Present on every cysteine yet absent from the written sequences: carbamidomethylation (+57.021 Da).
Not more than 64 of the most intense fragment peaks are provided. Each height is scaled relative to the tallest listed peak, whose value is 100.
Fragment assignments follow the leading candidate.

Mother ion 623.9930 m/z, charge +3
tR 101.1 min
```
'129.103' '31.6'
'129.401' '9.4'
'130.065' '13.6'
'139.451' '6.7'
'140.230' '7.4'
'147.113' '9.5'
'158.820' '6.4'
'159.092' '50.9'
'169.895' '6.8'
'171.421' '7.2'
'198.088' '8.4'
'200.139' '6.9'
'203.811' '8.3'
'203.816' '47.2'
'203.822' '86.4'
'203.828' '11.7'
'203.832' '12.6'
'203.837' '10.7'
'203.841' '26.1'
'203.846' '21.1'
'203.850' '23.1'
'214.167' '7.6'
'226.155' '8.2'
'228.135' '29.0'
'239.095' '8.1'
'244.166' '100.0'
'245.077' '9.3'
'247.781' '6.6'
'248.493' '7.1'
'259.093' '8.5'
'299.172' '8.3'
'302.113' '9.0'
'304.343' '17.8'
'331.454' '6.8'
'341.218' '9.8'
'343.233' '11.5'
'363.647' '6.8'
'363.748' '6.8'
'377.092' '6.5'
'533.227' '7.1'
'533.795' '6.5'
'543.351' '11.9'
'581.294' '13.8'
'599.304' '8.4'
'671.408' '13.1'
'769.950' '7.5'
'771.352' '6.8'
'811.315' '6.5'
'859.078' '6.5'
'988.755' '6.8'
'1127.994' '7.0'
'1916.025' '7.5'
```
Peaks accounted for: 147.113 -> y1 | 244.166 -> y2 | 343.233 -> y3 | 543.351 -> y5 | 671.408 -> y6 | 259.093 -> b2 | 599.304 -> b5 | 129.103 -> y1-H2O | 226.155 -> y2-H2O | 581.294 -> b5-H2O | 299.172 -> NLA internal | 341.218 -> INL internal | 159.092 -> W immonium
Match: EEINLAWDEVQSLVPK (confidence 90%)
Modifications: none
Calculated monoisotopic mass: 1868.9520 Da
Precursor error: +2.8 ppm
Intensity explained: 36%
Bond coverage: 7 of 15
Precursor neutral mass: 1868.957 Da
Order taken from the database: I3-L5, A6-V10, S12-L13

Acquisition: Digestion enzyme: trypsin. Data acquired on Q Exactive.